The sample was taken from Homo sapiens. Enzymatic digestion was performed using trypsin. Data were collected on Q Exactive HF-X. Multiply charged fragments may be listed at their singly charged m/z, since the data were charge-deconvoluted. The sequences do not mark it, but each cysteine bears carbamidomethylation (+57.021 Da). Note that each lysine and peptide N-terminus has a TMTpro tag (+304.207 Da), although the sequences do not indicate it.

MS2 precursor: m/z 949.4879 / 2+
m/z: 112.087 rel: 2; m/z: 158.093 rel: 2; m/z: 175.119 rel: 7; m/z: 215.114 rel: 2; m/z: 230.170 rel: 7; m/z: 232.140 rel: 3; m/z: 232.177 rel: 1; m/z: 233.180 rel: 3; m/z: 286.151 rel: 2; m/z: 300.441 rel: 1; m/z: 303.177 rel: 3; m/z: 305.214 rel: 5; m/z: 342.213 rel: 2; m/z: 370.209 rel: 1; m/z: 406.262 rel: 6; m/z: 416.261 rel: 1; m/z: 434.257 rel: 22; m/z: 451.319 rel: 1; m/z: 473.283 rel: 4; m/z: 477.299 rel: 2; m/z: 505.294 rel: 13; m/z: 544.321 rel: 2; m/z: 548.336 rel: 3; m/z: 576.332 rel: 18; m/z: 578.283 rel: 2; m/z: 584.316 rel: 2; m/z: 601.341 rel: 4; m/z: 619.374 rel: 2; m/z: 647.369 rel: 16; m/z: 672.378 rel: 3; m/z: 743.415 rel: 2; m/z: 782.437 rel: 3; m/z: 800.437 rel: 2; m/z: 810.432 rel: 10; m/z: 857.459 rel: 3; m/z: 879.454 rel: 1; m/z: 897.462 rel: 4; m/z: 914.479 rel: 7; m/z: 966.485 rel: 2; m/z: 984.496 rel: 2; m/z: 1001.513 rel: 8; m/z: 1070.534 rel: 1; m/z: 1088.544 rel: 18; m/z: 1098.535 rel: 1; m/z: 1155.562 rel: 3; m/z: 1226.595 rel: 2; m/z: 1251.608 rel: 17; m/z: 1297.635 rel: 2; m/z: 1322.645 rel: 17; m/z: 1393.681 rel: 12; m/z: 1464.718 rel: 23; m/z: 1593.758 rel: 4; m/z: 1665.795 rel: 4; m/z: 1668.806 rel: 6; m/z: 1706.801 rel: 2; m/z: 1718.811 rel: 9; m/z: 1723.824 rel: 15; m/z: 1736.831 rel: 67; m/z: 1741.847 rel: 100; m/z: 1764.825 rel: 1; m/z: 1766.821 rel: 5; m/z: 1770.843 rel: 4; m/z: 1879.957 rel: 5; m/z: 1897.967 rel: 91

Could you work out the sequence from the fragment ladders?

The precursor has m/z 949.4879 and charge 2+, which gives a neutral mass of 1896.961 Da.

Here is the y series, read from the C-terminus and starting from water plus a proton (19.018):
y1 175.119: +156.101 = R
y2 232.140: +57.021 = G
y3 303.177: +71.037 = A
y4 416.261: +113.084 = L/I
y5 473.283: +57.022 = G
y6 544.321: +71.038 = A
y7 601.341: +57.020 = G
y8 672.378: +71.037 = A
y9 743.415: +71.037 = A
y10 800.437: +57.022 = G
y11 857.459: +57.022 = G
y12 914.479: +57.020 = G
y13 1001.513: +87.034 = S
y14 1088.544: +87.031 = S
y15 1251.608: +163.064 = Y
y16 1322.645: +71.037 = A
y17 1393.681: +71.036 = A
y18 1464.718: +71.037 = A
Whole peptide (MH+) minus the last y ion: 433.25 = E with the terminal +304.21

b-ion series, N-terminus onward, starting at 1.007 (a proton):
b1 434.257: +433.250 = E with the terminal +304.21
b2 505.294: +71.037 = A
b3 576.332: +71.038 = A
b4 647.369: +71.037 = A
b5 810.432: +163.063 = Y
b6 897.462: +87.030 = S
b7 984.496: +87.034 = S
b 1098.535: +114.039 = possibly N, or G + G
b 1155.562: +57.027 = G
b 1226.595: +71.033 = A
b 1297.635: +71.040 = A

Assigned peptide EAAAYSSGGGAAGAGLAGR, theoretical mass 1896.961 Da. Note that the steps do not separate L from I.

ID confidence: almost certain
Peak annotations:
R-NH3 immonium: 112.087
y1-NH3: 158.093
y1: 175.119
y2-NH3: 215.114
y2: 232.140
y3-NH3: 286.151
y3: 303.177
cleaved tag: 305.214
a1: 406.262
y4: 416.261
b1: 434.257
y5: 473.283
a2: 477.299
b2: 505.294
y6: 544.321
a3: 548.336
b3: 576.332
y7-NH3: 584.316
y7: 601.341
a4: 619.374
b4: 647.369
y8: 672.378
y9: 743.415
a5: 782.437
y10: 800.437
b5: 810.432
y11: 857.459
b6-H2O: 879.454
b6: 897.462
y12: 914.479
b7-H2O: 966.485
b7: 984.496
y13: 1001.513
y14-H2O: 1070.534
y14: 1088.544
b9: 1098.535
b10: 1155.562
b11: 1226.595
y15: 1251.608
b12: 1297.635
y16: 1322.645
y17: 1393.681
y18: 1464.718
p: 1897.967